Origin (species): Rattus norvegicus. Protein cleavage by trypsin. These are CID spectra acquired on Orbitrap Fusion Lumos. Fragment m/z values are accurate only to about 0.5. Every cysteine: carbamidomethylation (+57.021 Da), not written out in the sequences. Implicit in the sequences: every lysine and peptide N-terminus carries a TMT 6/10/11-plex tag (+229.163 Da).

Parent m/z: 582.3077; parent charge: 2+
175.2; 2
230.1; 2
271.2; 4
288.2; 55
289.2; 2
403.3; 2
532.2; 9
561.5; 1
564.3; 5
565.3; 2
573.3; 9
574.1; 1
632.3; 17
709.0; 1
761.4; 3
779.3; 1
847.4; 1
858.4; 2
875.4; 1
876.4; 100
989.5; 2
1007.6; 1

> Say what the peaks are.
876.4 -> b6; 288.2 -> y2; 632.3 -> b4; 532.2 -> y4; 573.3 -> prec-H2O++; 271.2 -> y2-NH3; 761.4 -> b5; 989.5 -> b7; 175.2 -> y1; 403.3 -> y3; 858.4 -> b6-H2O

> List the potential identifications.
SLSDEDLR (confident)

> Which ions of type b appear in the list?
b4, b5, b6 and b7.